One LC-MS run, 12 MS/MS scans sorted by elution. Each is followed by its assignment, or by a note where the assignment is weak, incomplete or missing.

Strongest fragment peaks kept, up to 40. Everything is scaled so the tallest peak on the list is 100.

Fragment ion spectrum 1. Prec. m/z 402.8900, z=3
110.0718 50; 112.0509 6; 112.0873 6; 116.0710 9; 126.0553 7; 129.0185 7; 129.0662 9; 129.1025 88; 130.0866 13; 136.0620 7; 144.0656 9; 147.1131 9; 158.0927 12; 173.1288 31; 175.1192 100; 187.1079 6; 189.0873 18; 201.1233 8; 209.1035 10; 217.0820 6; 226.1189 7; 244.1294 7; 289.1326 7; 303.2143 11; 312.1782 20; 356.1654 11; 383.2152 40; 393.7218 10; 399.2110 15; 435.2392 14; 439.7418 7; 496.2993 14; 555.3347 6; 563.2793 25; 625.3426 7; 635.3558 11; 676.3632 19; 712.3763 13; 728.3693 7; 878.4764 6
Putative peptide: GATVDKTVC[Carbamidomethyl]KK
Posterior probability: 90%
Other possibilities: n/a
Elemental formula: C50H91N15O17S
Error: +3.6 ppm
Share of listed intensity explained: 24%
Protein: Pre-mRNA-processing-splicing factor 8 (Prpf8, Q99PV0)
Neutral mass: 1205.648 Da
Ions assigned: b2 at 129.0662; y1-H2O at 129.1025; y1-NH3 at 130.0866; y1 at 147.1131; y3 at 435.2392; y7++ at 439.7418; y5 at 635.3558; y7 at 878.4764

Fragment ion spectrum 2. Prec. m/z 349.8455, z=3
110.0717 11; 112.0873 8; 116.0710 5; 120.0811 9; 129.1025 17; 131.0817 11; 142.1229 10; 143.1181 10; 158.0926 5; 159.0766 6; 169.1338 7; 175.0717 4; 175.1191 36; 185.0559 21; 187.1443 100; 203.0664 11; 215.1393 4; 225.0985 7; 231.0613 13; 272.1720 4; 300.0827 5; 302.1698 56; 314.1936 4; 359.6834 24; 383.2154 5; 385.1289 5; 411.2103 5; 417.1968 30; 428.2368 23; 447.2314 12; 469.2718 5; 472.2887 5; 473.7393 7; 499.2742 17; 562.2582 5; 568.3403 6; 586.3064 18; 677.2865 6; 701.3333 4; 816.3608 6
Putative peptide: TLDDSANRR
Posterior probability: 99%
Other possibilities: n/a
Elemental formula: C40H70N16O17
Error: +4.0 ppm
Share of listed intensity explained: 75%
Protein: Adenylosuccinate lyase (Adsl, P54822)
Neutral mass: 1046.515 Da
Ions assigned: imm R-NH3 at 112.0873; internal SA-CO at 131.0817; y1-NH3 at 158.0926; internal SA at 159.0766; internal DS-CO at 175.0717; y1 at 175.1191; internal DS-H2O at 185.0559; a2 at 187.1443; internal DS at 203.0664; b2 at 215.1393; internal DD at 231.0613; y5++ at 302.1698; y2-NH3 at 314.1936; y6++ at 359.6834; y7++ at 417.1968; y3-NH3 at 428.2368; y8++ at 473.7393; y4-NH3 at 499.2742; y5-NH3 at 586.3064; y6-NH3 at 701.3333; y7-NH3 at 816.3608

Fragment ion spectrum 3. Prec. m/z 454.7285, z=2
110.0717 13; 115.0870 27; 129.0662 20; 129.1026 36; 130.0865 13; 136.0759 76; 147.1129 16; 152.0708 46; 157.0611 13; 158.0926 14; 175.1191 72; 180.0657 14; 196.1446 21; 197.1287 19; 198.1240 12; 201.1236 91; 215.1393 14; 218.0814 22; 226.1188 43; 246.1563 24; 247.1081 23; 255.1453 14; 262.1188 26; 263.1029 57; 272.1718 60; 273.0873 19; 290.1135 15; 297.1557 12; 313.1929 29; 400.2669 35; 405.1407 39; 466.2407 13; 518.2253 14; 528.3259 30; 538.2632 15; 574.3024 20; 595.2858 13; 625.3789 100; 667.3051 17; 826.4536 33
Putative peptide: QLEYEAR
Posterior probability: 95%
Other possibilities: n/a
Elemental formula: C39H61N11O14
Error: +2.8 ppm
Share of listed intensity explained: 18%
Protein: Adenomatous polyposis coli protein (Apc, Q61315)
Neutral mass: 907.442 Da
Ions assigned: imm Y at 136.0759; y1-NH3 at 158.0926; y1 at 175.1191; y2 at 246.1563; y4 at 538.2632; y5 at 667.3051

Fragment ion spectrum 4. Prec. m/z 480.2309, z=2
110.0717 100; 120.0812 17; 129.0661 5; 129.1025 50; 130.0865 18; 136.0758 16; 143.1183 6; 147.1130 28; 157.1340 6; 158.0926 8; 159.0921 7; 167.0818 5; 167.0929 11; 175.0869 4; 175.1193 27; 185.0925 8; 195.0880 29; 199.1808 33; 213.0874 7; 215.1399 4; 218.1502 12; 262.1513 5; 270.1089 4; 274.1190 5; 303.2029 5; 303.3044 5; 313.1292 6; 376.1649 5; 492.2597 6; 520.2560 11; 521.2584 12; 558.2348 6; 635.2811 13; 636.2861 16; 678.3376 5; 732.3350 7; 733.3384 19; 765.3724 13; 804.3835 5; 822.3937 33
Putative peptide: HGSWVMSR
Posterior probability: 99%
Other possibilities: n/a
Elemental formula: C41H62N14O11S
Error: +3.0 ppm
Share of listed intensity explained: 44%
Protein: Dimethylaniline monooxygenase [N-oxide-forming] 2 (Fmo2, Q8K2I3)
Neutral mass: 958.447 Da
Ions assigned: imm H at 110.0717; y1-NH3 at 158.0926; imm W at 159.0921; a2 at 167.0929; y1 at 175.1193; b2 at 195.0880; y2 at 262.1513; internal SW at 274.1190; y3-NH3 at 376.1649; y4 at 492.2597; y5 at 678.3376; y6 at 765.3724; y7-H2O at 804.3835; y7 at 822.3937

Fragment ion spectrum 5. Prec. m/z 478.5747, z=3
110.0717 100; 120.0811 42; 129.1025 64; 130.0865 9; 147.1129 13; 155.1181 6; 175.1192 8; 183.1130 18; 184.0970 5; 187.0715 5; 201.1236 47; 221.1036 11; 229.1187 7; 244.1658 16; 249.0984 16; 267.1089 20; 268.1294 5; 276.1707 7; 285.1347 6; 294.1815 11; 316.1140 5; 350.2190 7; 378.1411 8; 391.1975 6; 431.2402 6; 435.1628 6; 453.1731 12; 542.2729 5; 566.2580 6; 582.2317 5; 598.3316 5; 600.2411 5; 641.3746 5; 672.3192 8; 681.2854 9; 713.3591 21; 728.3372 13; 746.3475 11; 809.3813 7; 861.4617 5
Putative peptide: LNSEEC[Carbamidomethyl]ADVLKR
Posterior probability: 60%
Other possibilities: n/a
Neutral mass: 1432.702 Da
Ions assigned: y1 at 175.1192; y7++ at 431.2402; y7 at 861.4617

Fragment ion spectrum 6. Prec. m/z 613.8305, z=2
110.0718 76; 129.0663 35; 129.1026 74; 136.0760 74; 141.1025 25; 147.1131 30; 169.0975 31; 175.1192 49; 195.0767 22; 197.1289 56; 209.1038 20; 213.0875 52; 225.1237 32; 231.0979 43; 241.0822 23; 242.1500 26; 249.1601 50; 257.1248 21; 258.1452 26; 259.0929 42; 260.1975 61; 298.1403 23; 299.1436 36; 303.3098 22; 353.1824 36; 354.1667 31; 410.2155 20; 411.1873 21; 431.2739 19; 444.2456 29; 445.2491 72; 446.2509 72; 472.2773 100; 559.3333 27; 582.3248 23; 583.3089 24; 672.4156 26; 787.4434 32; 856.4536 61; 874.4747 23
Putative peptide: [Gln->pyro-Glu]-QLQSDLQQKR
Posterior probability: 99%
Other possibilities: n/a
Elemental formula: C51H87N17O18
Error: +4.0 ppm
Share of listed intensity explained: 19%
Neutral mass: 1225.646 Da
Ions assigned: y1 at 175.1192; a2 at 197.1289; b2 at 225.1237; b3 at 353.1824; y3 at 431.2739; y4 at 559.3333; y5 at 672.4156; y6 at 787.4434; y7 at 874.4747

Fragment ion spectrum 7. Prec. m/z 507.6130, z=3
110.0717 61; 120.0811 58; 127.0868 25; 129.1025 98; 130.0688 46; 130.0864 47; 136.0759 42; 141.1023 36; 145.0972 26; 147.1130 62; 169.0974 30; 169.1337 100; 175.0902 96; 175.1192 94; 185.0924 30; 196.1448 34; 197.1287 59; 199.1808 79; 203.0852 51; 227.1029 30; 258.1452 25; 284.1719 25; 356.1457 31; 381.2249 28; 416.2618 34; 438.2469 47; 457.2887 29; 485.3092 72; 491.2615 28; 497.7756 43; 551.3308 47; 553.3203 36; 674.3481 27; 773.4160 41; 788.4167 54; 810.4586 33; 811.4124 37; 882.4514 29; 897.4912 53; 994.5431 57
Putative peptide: ASPVTAPSSGLHAAVR
Posterior probability: 90%
Other possibilities: n/a
Elemental formula: C65H109N21O21
Error: +4.3 ppm
Share of listed intensity explained: 23%
Protein: NHS-like protein 3 (Nhsl3, A2A7S8)
Neutral mass: 1519.817 Da
Ions assigned: imm H at 110.0717; y1 at 175.1192; internal SGL at 258.1452; y4 at 416.2618; y10++ at 497.7756; y5 at 553.3203; y8 at 810.4586; y9 at 897.4912; y10 at 994.5431

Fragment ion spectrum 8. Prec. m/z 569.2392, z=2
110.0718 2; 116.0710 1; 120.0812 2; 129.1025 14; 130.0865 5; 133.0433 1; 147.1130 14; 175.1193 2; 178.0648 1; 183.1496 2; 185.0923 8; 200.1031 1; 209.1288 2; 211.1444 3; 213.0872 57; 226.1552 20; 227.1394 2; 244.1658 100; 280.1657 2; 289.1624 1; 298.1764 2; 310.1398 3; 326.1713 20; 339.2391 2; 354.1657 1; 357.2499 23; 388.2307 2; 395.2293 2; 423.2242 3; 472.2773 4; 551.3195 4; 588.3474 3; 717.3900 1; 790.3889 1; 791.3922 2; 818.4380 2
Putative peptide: unknown
Neutral mass: 1136.464 Da

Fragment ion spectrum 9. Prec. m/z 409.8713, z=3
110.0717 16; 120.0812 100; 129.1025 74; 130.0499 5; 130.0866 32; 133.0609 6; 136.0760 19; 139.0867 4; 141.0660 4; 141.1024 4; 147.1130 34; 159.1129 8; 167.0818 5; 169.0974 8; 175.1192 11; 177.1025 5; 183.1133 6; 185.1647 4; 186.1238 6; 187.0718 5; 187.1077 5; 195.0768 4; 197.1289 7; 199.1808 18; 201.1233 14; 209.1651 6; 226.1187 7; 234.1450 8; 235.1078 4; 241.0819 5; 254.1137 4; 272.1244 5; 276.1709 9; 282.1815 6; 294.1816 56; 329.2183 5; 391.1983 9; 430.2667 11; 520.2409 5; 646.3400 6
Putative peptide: no reliable match
Neutral mass: 1226.592 Da

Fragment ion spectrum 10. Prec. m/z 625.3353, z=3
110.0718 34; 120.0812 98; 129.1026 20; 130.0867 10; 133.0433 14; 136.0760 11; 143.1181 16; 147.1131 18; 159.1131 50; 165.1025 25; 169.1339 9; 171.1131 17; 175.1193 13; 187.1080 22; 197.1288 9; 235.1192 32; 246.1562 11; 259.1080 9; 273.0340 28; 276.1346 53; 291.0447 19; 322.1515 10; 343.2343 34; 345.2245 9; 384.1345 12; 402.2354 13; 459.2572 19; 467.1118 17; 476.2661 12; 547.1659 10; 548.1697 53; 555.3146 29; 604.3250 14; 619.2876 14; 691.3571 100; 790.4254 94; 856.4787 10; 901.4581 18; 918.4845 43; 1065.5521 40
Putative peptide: VAVPHSPGLC[Carbamidomethyl]TSLPDPVK
Posterior probability: 90%
Other possibilities: n/a
Elemental formula: C83H136N22O25S
Error: +3.9 ppm
Share of listed intensity explained: 19%
Protein: Endosome/lysosome-associated apoptosis and autophagy regulator 1 (Elapor1, A2AFS3)
Neutral mass: 1872.984 Da
Ions assigned: imm H at 110.0718; y1-H2O at 129.1026; y1-NH3 at 130.0867; imm C(cam) at 133.0433; a2 at 143.1181; y1 at 147.1131; b2 at 171.1131; y3 at 343.2343; y5 at 555.3146; y8 at 856.4787
Probable second peptide in the scan: SVFQVSQMVAR/2 at m/z 626.33, with y1 at 175.1193; b2 at 187.1080; y2 at 246.1562; y3 at 345.2245; y4 at 476.2661; y5 at 604.3250; y6 at 691.3571; y7 at 790.4254; y8 at 918.4845; y9 at 1065.5521

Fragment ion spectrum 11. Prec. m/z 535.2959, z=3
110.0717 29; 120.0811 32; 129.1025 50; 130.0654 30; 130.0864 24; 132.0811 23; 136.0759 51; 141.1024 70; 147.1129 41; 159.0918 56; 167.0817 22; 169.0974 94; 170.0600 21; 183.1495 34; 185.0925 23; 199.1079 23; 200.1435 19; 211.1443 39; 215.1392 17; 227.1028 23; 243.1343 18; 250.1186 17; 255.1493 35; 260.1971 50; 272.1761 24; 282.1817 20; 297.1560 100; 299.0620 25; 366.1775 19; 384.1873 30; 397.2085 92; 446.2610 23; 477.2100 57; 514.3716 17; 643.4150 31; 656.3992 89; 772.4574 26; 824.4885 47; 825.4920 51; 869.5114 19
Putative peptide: [Acetyl]-SSPAQPAVPAPLADLK
Posterior probability: 90%
Other possibilities: n/a
Elemental formula: C72H118N18O23
Error: +2.6 ppm
Share of listed intensity explained: 21%
Protein: Aldehyde dehydrogenase 1A1 (Aldh1a1, P24549)
Neutral mass: 1602.866 Da
Ions assigned: y1-H2O at 129.1025; y1-NH3 at 130.0864; y1 at 147.1129; y2 at 260.1971; y4 at 446.2610; y6 at 656.3992; y8 at 824.4885

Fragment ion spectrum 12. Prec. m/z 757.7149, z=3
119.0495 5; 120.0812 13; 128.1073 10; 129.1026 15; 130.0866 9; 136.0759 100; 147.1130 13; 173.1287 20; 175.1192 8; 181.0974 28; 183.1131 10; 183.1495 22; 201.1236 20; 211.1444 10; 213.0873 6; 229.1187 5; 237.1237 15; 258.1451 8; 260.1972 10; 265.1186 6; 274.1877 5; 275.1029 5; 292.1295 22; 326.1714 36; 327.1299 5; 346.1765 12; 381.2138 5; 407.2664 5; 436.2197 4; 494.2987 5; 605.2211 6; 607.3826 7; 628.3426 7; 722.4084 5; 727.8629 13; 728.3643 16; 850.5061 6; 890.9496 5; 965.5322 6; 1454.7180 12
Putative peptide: VTYQPLDPDNYDKDLSFIK
Posterior probability: 99%
Other possibilities: n/a
Elemental formula: C104H155N23O34
Error: +5.4 ppm
Share of listed intensity explained: 82%
Neutral mass: 2270.123 Da
Ions assigned: imm F at 120.0812; y1-H2O at 129.1026; y1-NH3 at 130.0866; imm Y at 136.0759; y1 at 147.1130; a2 at 173.1287; b2-H2O at 183.1131; internal PL-CO at 183.1495; b2 at 201.1236; internal PL at 211.1444; internal DP at 213.0873; internal LD at 229.1187; internal TY-CO at 237.1237; y2 at 260.1972; internal TY at 265.1186; internal YQ at 292.1295; internal PLD at 326.1714; internal PDN at 327.1299; b3-H2O at 346.1765; y3 at 407.2664; y4 at 494.2987; internal PDNYD at 605.2211; y5 at 607.3826; y6 at 722.4084; y12++ at 727.8629; y12++ 13C at 728.3643; y7 at 850.5061; y8 at 965.5322; y12 at 1454.7180

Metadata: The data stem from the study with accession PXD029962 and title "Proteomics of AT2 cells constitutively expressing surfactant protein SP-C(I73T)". The origin of the sample is Mus musculus. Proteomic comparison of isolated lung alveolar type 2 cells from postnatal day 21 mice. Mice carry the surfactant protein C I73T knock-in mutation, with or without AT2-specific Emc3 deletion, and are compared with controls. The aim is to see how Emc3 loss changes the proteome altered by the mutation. The sample: strain: C57BL/6J; material: isolated lung alveolar type 2 cells; genotype: Sftpc I73T knock-in with Emc3 deletion in AT2 cells (I73T/CreERT;Emc3 flox/flox). Proteins were subjected to digestion with trypsin. The instrument in this experiment was Q Exactive HF; ions were fragmented by HCD.